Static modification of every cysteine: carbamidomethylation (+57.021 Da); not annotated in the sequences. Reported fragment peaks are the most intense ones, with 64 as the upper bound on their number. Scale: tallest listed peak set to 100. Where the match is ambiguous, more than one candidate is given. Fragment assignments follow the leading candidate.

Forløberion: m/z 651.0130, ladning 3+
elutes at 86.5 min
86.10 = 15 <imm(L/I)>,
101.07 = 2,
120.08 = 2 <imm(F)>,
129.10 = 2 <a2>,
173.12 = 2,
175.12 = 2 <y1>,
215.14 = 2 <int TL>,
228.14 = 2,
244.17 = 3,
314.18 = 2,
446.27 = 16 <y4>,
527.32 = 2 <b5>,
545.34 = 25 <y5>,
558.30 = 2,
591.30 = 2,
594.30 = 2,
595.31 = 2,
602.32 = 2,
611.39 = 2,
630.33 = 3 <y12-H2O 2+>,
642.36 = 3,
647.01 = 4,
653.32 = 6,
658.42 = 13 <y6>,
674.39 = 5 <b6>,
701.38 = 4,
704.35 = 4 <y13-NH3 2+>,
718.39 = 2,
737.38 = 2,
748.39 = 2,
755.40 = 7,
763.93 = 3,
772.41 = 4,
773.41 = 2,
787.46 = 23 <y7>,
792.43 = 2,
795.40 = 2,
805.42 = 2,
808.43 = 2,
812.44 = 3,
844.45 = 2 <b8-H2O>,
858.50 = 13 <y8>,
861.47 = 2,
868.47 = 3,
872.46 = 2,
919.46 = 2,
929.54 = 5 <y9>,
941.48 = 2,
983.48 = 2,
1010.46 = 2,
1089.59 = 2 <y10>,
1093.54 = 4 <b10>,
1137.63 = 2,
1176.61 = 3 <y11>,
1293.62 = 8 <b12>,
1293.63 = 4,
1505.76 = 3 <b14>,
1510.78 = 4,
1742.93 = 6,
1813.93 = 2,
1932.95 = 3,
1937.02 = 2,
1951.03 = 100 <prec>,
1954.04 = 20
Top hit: VGKELFTSCAAEIVGTLR
Assignment confidence: 99%
PTMs: only the fixed ones; Elemental formula: C85H143N23O27S; Error: -3.7 ppm; Explained intensity: 67%; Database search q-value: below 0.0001; Taxon: Pseudomonas fluorescens; Observed mass: 1950.017 Da; Order taken from the database: V1-L5, G15-L17

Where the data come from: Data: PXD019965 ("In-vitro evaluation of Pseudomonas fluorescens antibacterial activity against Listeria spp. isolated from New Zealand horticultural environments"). The sample was taken from Pseudomonas fluorescens. Experimental condition: material: cells; medium: BHI broth; time: 24 h growth; extract: whole-cell lysate, tryptic digest. Protease used: trypsin. Instrument used: TripleTOF 6600.